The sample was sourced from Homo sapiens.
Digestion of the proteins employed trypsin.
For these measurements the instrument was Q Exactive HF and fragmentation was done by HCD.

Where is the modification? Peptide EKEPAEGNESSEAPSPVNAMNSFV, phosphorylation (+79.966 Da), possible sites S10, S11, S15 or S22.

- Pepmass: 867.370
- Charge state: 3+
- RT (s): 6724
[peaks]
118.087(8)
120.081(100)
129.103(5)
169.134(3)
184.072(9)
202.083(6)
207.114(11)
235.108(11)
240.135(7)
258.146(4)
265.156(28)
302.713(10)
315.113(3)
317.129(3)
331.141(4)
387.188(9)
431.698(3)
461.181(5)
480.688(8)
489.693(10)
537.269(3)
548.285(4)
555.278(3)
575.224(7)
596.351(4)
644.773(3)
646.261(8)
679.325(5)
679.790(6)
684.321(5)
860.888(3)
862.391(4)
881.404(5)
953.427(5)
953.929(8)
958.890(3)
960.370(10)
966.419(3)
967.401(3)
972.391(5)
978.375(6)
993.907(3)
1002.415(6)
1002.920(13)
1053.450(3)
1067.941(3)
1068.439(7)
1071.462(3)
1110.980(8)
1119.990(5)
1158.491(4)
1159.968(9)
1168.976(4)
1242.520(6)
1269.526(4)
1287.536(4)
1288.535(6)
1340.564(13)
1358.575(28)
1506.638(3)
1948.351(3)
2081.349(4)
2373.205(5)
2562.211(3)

The modification lies on S15, hence EKEPAEGNESSEAPS[Phospho]PVNAMNSFV. S15 accounts for b13++ at 679.790, y11 at 1242.520 and b13 at 1358.575, which S11 cannot do. The signal assigned to b13++ at 679.790, y11 at 1242.520 and b13 at 1358.575 is compatible with S15 and not with S10. Judged by b19++ at 1002.415 and b20++ at 1067.941, the fit is to S15 and not to S22.

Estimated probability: 99%
Ion assignments: 120.081 is immonium F, 1358.575 is b13, 265.156 is y2, 1002.920 is b19++ M+1, 1340.564 is b13-H2O, 207.114 is int. SF-CO, 235.108 is int. SF, 387.188 is b3, 184.072 is int. NS-H2O, 1159.968 is b22-NH3++, 118.087 is y1, 646.261 is int. PS[Phospho]PVNA, 953.929 is b19-H3PO4++ M+1, 575.224 is int. PS[Phospho]PVN, 240.135 is b2-H2O, 1068.439 is b20++ M+1, 202.083 is int. NS, 1242.520 is y11, 1002.415 is b19++, 679.790 is b13++, 1288.535 is b12 M+1, 953.427 is b19-H3PO4++, 461.181 is int. PS[Phospho]PV, 684.321 is b6, 258.146 is b2, 1287.536 is b12, 1269.526 is b12-H2O, 1158.491 is b11, 537.269 is b5-H2O, 993.907 is b19-NH3++, 555.278 is b5, 860.888 is b17-H3PO4++, 966.419 is b9-H2O, 1067.941 is b20++, 1071.462 is b10, 317.129 is int. NAM, 967.401 is b9-NH3, 1053.450 is b10-H2O